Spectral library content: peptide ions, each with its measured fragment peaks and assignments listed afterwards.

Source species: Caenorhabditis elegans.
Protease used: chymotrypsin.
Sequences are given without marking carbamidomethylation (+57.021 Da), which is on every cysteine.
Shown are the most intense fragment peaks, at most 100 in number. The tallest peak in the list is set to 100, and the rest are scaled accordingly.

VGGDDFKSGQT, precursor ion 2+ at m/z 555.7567
129.10 100% [a2]; 1011.44 91% [y10]; 157.10 79% [b2]; 520.27 63% [y5]; 492.17 54%;
667.34 50% [y6]; 707.30 42%; 345.10 40% [int(GGDD)]; 892.38 33%; 276.17 32% [int(FK)];
464.18 31%; 954.42 27% [y9]; 120.07 27% [y1]; 288.08 24% [int(GDD)]; 230.08 19% [int(GGD)];
503.25 19% [y5-NH3]; 214.12 19% [b3]; 781.35 18%; 625.38 16%; 620.27 15%;
329.15 15% [b4]; 339.17 15%; 401.21 14% [int(KSGQ)]; 764.32 14%; 407.16 14%;
446.17 14%; 273.12 13% [int(SGQ)]; 384.19 13%; 993.43 13% [y10-H2O]; 444.17 12% [b5];
563.25 12% [a6]; 230.11 12% [y2-H2O]; 169.10 12%; 173.06 11% [int(GD)]; 671.28 11%;
374.17 11% [y4-H2O]; 474.16 11%; 120.08 10% [imm F]; 897.39 10% [y8]; 835.36 10%;
235.11 10% [int(DF-CO)]; 650.28 10%; 435.15 10% [int(GDDF)]; 180.11 9%; 548.28 9%;
426.16 9% [b5-H2O]; 663.31 8%; 327.09 8%; 145.06 8% [int(SG)]; 689.29 8%;
602.26 8%; 975.42 8%; 195.11 8%; 545.24 7%; 263.10 7% [int(DF)];
724.33 7%; 398.17 7%; 478.23 7% [int(DFKS)]; 389.15 7%; 746.31 7%;
649.33 6% [y6-H2O]; 874.37 6%; 591.24 6% [b6]; 213.09 6%; 552.28 6%;
115.05 6% [int(GG)]; 502.26 5% [y5-H2O]; 437.25 5%; 991.45 5% [b10]; 141.10 5%;
182.08 5%; 332.12 5%; 614.26 5%; 110.07 5%; 240.13 5%;
363.20 5% [int(FKS)]; 535.25 5%; 391.20 4% [int(DFK)]; 127.05 4% [int(SG-H2O)]; 290.18 4%;
880.41 4%; 531.26 4%; 593.26 4%; 949.44 4%; 273.16 4% [int(KSG)];
646.29 4%; 136.08 4%; 392.18 4% [y4]; 186.09 4% [int(GQ)]; 357.14 4%;
936.40 4% [y9-H2O]; 719.34 4% [b7]; 166.09 4%; 378.13 4% [int(DDF)]; 412.18 4%;
366.18 4%; 356.19 4%; 460.22 4%; 434.56 4%; 857.34 4%
Chance of being right: 99%

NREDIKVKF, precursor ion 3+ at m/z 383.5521
129.10 100%; 515.22 81% [b4]; 120.08 41% [imm F]; 167.08 38%; 294.18 26% [y2];
226.15 22%; 312.02 19%; 185.09 17%; 443.24 17%; 521.34 15% [y4];
228.17 13%; 166.09 13% [y1]; 505.28 12%; 373.22 12%; 756.40 10% [b6];
271.15 10% [b2]; 498.20 10% [b4-NH3]; 254.12 9% [b2-NH3]; 136.08 9%; 400.19 8% [b3];
628.31 8% [b5]; 280.13 8%; 233.10 8%; 393.25 7% [y3]; 110.07 7%;
296.03 6%; 408.22 6%; 277.16 6% [y2-NH3]; 280.01 6%; 115.09 5%;
372.20 5% [a3]; 173.13 5%; 289.01 5%; 428.24 5% [b7²⁺]; 253.14 5% [b2-H2O];
278.02 5%; 143.12 5%; 299.00 5%; 645.33 4%; 252.66 4% [y4-NH3²⁺];
112.09 4% [imm R-NH3]; 194.13 4%; 246.18 4%; 304.17 4%; 555.29 4%;
765.43 4%; 461.26 4%; 183.15 3%; 197.16 3%; 242.19 3%;
237.10 3%; 240.13 3%; 348.17 3%; 487.25 3%; 188.07 3%;
226.00 3%; 323.03 3%; 827.48 3%; 356.27 3% [int(KVK)]; 488.25 3%;
159.09 3%; 147.11 3%; 264.00 3%; 155.08 3%; 419.19 3%;
481.17 3%; 317.72 3% [y5²⁺]; 139.09 3%; 267.12 3%; 356.24 3%;
256.17 3%; 201.12 3%; 133.06 3%; 411.16 3%; 130.09 3%;
545.33 3%; 504.26 2%; 261.68 2%; 341.25 2% [int(IKV)]; 837.45 2% [b7-H2O];
175.12 2%; 243.00 2%; 426.21 2%; 157.11 2%; 195.08 2%;
237.35 2%; 341.16 2%; 337.15 2%; 316.68 2%; 226.12 2%;
450.65 2%; 779.58 2%; 294.14 2%; 130.06 2%; 301.19 2%;
417.22 2%; 391.20 2%; 268.14 2%; 269.02 2%; 235.11 2%
Chance of being right: 99%

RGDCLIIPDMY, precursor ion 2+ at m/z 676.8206
800.45 100% [a7]; 828.44 75% [b7]; 1040.52 74% [b9]; 715.36 70% [b6]; 425.17 70%;
687.36 35% [a6]; 525.20 26% [y4]; 344.13 19% [int(PDM)]; 313.12 18% [y2]; 182.08 17% [y1];
602.27 16% [b5]; 329.16 11% [b3]; 279.13 9%; 185.09 9%; 136.08 8% [imm Y];
1171.56 7% [b10]; 489.19 7% [b4]; 574.28 7% [a5]; 219.08 7% [int(DM-CO)]; 120.08 7%;
247.07 6% [int(DM)]; 714.37 6%; 1045.43 6%; 783.42 6%; 165.05 6%;
968.54 6%; 698.33 5% [b6-NH3]; 276.13 5%; 810.34 4%; 670.34 4%;
1023.50 4% [b9-NH3]; 316.13 4%; 298.12 4%; 507.19 4% [y4-H2O]; 326.17 3% [int(IPD)];
638.29 3% [y5]; 941.39 3%; 183.15 3% [int(IP-CO)]; 250.12 3%; 585.25 3% [b5-NH3];
345.15 3%; 171.11 3%; 1073.43 3%; 299.17 3%; 362.14 3%;
201.12 3%; 438.13 2%; 699.36 2%; 245.13 2%; 326.12 2%;
270.18 2%; 211.14 2% [int(IP)]; 229.16 2%; 428.15 2% [y3]; 129.10 2%;
165.10 2%; 1044.43 2%; 188.07 2%; 235.11 2%; 828.53 2%;
557.25 2%; 885.68 2%; 279.12 2%; 800.54 2%; 180.48 2%;
123.04 1%; 169.10 1%; 279.17 1%; 397.04 1%; 358.18 1% [b6²⁺];
205.10 1%; 259.11 1%; 197.13 1%; 415.62 1%; 410.83 1%;
363.17 1%; 416.68 1%; 230.11 1%; 242.15 1%; 159.11 1%;
260.93 1%; 208.25 1%; 248.02 1%; 207.32 1%; 246.36 1%
Chance of being right: 99%